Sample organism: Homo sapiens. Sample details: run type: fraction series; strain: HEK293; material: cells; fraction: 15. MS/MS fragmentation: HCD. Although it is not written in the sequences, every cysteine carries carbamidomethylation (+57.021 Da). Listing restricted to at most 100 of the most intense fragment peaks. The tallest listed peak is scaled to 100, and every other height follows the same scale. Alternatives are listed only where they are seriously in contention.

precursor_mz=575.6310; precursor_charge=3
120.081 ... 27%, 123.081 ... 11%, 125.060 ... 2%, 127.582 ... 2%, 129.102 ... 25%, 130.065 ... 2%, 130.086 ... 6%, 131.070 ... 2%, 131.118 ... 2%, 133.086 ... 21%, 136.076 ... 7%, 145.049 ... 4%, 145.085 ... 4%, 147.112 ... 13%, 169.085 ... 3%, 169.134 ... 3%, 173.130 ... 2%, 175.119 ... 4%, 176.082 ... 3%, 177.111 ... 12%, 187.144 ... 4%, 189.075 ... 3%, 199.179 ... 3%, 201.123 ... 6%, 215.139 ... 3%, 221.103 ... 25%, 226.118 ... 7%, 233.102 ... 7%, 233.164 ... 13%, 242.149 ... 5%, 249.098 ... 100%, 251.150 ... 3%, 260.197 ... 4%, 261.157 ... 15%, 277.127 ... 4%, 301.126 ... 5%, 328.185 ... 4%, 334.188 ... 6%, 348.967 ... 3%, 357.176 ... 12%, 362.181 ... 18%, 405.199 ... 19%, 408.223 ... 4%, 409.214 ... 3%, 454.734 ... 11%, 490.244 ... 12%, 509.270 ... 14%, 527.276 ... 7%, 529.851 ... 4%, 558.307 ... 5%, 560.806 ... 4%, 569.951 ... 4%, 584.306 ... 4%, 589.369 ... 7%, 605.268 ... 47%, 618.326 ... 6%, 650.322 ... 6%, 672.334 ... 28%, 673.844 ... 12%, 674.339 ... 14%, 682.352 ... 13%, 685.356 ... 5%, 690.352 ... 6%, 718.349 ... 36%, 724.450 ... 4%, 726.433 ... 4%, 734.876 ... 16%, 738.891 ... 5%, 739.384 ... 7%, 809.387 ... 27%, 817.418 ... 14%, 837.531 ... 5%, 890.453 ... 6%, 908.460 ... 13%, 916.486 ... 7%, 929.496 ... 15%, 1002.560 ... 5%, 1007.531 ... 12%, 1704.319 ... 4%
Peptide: [Gln->pyro-Glu]-QHIQDIVVHYTFNK
Probability: 0.99
Modified residues: cyclisation to pyroglutamate on the N-terminus; Chemical formula: C80H117N21O22; Calculated mass: 1723.8682 Da; Precursor mass error: +1.7 ppm; Bonds covered: 12 of 13; Protein match: Dolichyl-diphosphooligosaccharide--protein glycosyltransferase subunit 1 (RPN1, P04843); Position in protein: 419-432; Taxon: Homo sapiens
Interpreted peaks: 120.08 is Imm-F, 129.10 is y1-18, 130.09 is y1-17, 136.08 is Imm-Y, 147.11 is y1, 221.10 is a2, 242.15 is IQ internal, 249.10 is b2, 251.15 is HI internal, 261.16 is y2, 301.13 is HY internal, 328.19 is DIV internal, 334.19 is a3, 357.18 is IQD internal, 362.18 is b3, 405.20 is y6(2+), 408.22 is y3, 409.21 is b7(2+), 454.73 is y7(2+), 490.24 is b4, 509.27 is y4, 527.28 is b9(2+), 560.81 is y9(2+), 569.95 is prec-17(3+), 605.27 is b5, 618.33 is y10(2+), 650.32 is b11-18(2+), 672.33 is y5, 673.84 is y11-17(2+), 682.35 is y11(2+), 690.35 is a6, 718.35 is b6, 738.89 is y12(2+), 809.39 is y6, 817.42 is b7, 890.45 is y7-18, 908.46 is y7, 916.49 is b8, 1007.53 is y8